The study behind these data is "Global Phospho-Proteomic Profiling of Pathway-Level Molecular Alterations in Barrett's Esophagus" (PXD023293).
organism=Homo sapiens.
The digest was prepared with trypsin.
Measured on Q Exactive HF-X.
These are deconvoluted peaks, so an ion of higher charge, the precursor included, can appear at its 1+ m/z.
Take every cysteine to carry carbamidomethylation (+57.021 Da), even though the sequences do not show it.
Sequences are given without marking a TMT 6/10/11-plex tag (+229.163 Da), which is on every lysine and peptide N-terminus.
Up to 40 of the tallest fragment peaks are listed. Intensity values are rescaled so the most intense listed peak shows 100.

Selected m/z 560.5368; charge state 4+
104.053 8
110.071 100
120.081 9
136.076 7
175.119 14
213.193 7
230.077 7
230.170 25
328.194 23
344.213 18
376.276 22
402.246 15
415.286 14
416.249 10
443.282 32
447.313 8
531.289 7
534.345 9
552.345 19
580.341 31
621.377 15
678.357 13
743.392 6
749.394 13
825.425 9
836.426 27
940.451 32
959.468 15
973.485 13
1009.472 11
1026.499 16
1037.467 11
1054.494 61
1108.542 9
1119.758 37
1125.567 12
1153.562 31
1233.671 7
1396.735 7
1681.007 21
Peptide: NVHMNDNVLHSAFEVGAR
Est. probability: 99%
Monoisotopic mass: 2238.1167 Da | Explained intensity: 72% | Bond coverage: 14 of 17 | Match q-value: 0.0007
Interpreted peaks: [(104.053, "immonium M"), (110.071, "immonium H"), (120.081, "immonium F"), (175.119, "y1"), (230.077, "int ND"), (230.170, "tag ion"), (344.213, "b1"), (402.246, "y4"), (415.286, "a2"), (443.282, "b2"), (531.289, "y5"), (552.345, "a3"), (580.341, "b3"), (678.357, "y6"), (749.394, "y7"), (825.425, "b5"), (836.426, "y8"), (940.451, "b6"), (973.485, "y9"), (1026.499, "a7"), (1037.467, "b7-NH3"), (1054.494, "b7"), (1125.567, "a8"), (1153.562, "b8")]